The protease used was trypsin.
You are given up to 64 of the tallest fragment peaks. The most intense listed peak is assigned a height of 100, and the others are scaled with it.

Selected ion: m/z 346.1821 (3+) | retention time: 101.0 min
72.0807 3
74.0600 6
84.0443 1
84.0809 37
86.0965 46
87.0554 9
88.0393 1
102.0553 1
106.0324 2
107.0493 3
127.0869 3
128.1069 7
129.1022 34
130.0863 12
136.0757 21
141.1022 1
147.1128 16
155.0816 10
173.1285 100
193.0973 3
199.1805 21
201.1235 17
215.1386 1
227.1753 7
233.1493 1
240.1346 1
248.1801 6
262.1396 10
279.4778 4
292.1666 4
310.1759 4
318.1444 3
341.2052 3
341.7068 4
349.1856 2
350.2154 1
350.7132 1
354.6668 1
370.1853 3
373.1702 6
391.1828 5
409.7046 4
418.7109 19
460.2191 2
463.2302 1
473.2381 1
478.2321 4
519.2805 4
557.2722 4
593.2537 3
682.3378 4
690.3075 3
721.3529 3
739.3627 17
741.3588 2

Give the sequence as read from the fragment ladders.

With a charge of 3+, the precursor at m/z 346.1821 amounts to 1035.524 Da as a neutral molecule.

y series read C-terminus first; origin at water plus a proton (19.018):
y1 147.1128: +128.0950 = K
y2 262.1396: +115.0268 = D
y3 391.1828: +129.0432 = E
y4 519.2805: +128.0977 = K
y5 682.3378: +163.0573 = Y
y6 739.3627: +57.0249 = G
Taking the last y ion from MH+ leaves 297.17 = a gap that this step does not resolve

That gives (297.17 Da)GYKEDK; these steps do not settle the rest.

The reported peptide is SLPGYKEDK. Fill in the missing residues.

297.17: SLP, 297.169 by calculation
The whole peptide comes to 1035.524 Da, against 1035.524 measured.

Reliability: confident
Annotation: 173.1285 a2, 86.0965 immonium L/I, 84.0809 immonium K-NH3, 129.1022 y1-H2O, 136.0757 immonium Y, 418.7109 y7++, 201.1235 b2, 739.3627 y6, 147.1128 y1, 130.0863 y1-NH3, 155.0816 PG internal, 262.1396 y2, 373.1702 y3-H2O, 74.0600 y1++, 391.1828 y3, 279.4778 y7+++, 478.2321 GYKE internal, 409.7046 y7-H2O++, 519.2805 y4, 682.3378 y5, 292.1666 YK internal, 370.1853 y6++, 127.0869 PG-CO internal, 318.1444 PGY internal, 721.3529 y6-H2O, 690.3075 PGYKED internal, 349.1856 GYK internal, 88.0393 immonium D, 102.0553 immonium E, 84.0443 immonium E-H2O